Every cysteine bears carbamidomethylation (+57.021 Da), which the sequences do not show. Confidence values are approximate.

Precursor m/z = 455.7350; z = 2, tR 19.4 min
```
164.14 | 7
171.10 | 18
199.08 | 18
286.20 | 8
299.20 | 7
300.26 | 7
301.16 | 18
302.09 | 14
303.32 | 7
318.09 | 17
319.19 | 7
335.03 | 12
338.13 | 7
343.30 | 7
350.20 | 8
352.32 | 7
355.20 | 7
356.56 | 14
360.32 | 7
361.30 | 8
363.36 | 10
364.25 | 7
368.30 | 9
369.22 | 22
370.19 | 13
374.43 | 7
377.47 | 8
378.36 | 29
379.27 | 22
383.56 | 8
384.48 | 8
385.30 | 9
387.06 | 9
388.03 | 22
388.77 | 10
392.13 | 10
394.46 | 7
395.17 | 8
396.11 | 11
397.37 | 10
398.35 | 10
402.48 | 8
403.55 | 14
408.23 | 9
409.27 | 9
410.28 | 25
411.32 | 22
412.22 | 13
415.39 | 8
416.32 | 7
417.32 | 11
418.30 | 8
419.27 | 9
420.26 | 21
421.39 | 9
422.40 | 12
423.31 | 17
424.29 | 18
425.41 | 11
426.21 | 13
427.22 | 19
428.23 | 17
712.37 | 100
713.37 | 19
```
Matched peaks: 171.10 a2 | 199.08 b2 | 286.20 b3 | 343.30 b4 | 712.37 y6 | 713.37 y6 isotope
Sequence: VVSGEYTR
Est. probability: 75%
Neutral mass: 909.455 Da

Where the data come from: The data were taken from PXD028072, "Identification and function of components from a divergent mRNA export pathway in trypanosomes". Species sampled: Trypanosoma cruzi Dm28c. The sample: strain: Dm28c; genotype: wild type. The proteins were cleaved with trypsin. Which instrument? LTQ Orbitrap XL ETD. Fragment masses are of low resolution, good to about 0.5 m/z.